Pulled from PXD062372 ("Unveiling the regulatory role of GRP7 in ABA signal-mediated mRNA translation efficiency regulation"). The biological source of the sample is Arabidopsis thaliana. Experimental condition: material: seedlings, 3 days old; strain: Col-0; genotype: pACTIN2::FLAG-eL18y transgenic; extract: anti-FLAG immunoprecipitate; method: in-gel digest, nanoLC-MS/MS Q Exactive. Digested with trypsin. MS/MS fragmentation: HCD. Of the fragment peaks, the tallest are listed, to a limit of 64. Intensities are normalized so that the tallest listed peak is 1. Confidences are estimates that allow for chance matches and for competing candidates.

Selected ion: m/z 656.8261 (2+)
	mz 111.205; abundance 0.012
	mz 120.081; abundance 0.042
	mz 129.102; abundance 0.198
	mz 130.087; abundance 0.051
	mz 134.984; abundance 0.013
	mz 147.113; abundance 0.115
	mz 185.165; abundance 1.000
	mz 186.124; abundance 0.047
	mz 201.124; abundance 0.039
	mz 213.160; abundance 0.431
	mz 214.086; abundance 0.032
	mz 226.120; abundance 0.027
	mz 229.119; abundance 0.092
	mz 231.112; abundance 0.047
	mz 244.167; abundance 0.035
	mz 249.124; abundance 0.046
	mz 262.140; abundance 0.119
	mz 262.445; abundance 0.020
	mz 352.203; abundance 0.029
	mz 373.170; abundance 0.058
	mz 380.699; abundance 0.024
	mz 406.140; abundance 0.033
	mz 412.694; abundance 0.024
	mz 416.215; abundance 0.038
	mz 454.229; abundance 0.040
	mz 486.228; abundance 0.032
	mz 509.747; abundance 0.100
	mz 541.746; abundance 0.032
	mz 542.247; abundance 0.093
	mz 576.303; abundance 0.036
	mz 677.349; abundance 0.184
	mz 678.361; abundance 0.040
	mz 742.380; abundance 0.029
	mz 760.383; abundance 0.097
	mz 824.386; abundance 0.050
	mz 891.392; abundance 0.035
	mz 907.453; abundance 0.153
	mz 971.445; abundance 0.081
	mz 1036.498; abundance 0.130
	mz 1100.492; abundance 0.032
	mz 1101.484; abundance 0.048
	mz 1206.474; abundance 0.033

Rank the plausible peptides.
1. LVEFM[Oxidation]TGKEDK [0.99]

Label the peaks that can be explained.
147.113  y1 +K
262.140  y2 +D
576.303  y5 +GKE
677.349  y6 +T
824.386  y7 +M[Oxidation]
412.694  y7++
971.445  y8 +F
486.228  y8++
1100.492  y9 +E
213.160  b2 +LV
129.102  y1-H2O
130.087  y1-NH3
373.170  y3-H2O
760.383  y7-CH4SO
380.699  y7-CH4SO++
907.453  y8-CH4SO
454.229  y8-CH4SO++
1036.498  y9-CH4SO
541.746  y9-H2O++
185.165  a2
186.124  internal GK
201.124  internal VE-CO
229.119  internal VE
416.215  internal TGKE
120.081  imm F

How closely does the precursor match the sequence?
m/z (calc) = 656.8263; error = -0.3 ppm.

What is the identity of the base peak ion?
The peak at m/z 185.165 is assigned to a2, which represents the first 2 residues (LV), charge 1+, minus CO.